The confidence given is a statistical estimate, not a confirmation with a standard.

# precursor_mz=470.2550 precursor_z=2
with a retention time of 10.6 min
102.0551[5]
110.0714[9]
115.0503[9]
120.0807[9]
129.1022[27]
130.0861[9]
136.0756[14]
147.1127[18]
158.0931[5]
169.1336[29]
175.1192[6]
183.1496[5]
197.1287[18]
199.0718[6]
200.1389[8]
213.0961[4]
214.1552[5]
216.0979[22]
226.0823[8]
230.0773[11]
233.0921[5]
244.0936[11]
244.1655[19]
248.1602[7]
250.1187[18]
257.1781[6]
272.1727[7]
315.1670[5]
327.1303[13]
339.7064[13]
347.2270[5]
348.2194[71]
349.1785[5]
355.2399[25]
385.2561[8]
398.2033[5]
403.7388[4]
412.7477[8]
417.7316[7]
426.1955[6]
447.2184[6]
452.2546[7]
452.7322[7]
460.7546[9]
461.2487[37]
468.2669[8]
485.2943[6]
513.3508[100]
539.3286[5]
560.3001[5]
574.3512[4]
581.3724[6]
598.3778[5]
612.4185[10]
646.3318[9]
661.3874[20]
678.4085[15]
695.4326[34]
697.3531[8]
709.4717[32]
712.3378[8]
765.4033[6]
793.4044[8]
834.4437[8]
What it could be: {"NYSQVVTK selected as M+1": 0.85}
PTMs: none
Intensity explained: 15%
Neutral mass: 938.495 Da (M+1 peak)
Interpreted peaks:
102.0551[5] "n/a"
110.0714[9] "n/a"
115.0503[9] "n/a"
120.0807[9] "n/a"
129.1022[27] "y1-H2O"
130.0861[9] "y1-NH3"
136.0756[14] "immonium Y"
147.1127[18] "y1"
158.0931[5] "n/a"
169.1336[29] "n/a"
175.1192[6] "n/a"
183.1496[5] "n/a"
197.1287[18] "n/a"
199.0718[6] "n/a"
200.1389[8] "n/a"
213.0961[4] "n/a"
214.1552[5] "n/a"
216.0979[22] "n/a"
226.0823[8] "n/a"
230.0773[11] "n/a"
233.0921[5] "n/a"
244.0936[11] "n/a"
244.1655[19] "n/a"
248.1602[7] "y2"
250.1187[18] "a2"
257.1781[6] "n/a"
272.1727[7] "n/a"
315.1670[5] "n/a"
327.1303[13] "n/a"
339.7064[13] "n/a"
347.2270[5] "y3"
348.2194[71] "n/a"
349.1785[5] "n/a"
355.2399[25] "n/a"
385.2561[8] "n/a"
398.2033[5] "n/a"
403.7388[4] "n/a"
412.7477[8] "n/a"
417.7316[7] "n/a"
426.1955[6] "n/a"
447.2184[6] "n/a"
452.2546[7] "n/a"
452.7322[7] "n/a"
460.7546[9] "n/a"
461.2487[37] "n/a"
468.2669[8] "n/a"
485.2943[6] "n/a"
513.3508[100] "n/a"
539.3286[5] "n/a"
560.3001[5] "n/a"
574.3512[4] "y5"
581.3724[6] "n/a"
598.3778[5] "n/a"
612.4185[10] "n/a"
646.3318[9] "n/a"
661.3874[20] "y6"
678.4085[15] "n/a"
695.4326[34] "n/a"
697.3531[8] "n/a"
709.4717[32] "n/a"
712.3378[8] "n/a"
765.4033[6] "n/a"
793.4044[8] "n/a"
834.4437[8] "n/a"
Apparently also in the isolation window: GGDPVPLRK, charge 2, m/z 469.78; its peaks: 115.05 = b2; 230.08 = b3; 327.13 = b4; 426.20 = b5; 513.35 = y4; 612.42 = y5; 709.47 = y6

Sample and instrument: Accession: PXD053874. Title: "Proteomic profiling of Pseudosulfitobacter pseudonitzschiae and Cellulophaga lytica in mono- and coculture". Organisms in this study: Cellulophaga lytica and Pseudosulfitobacter pseudonitzschiae. Sample details: material: cells from agar colonies; medium: RMAR agar (1.2% agar). Proteolysis was carried out with trypsin. The instrument was Orbitrap Exploris 480, and the fragmentation method was HCD.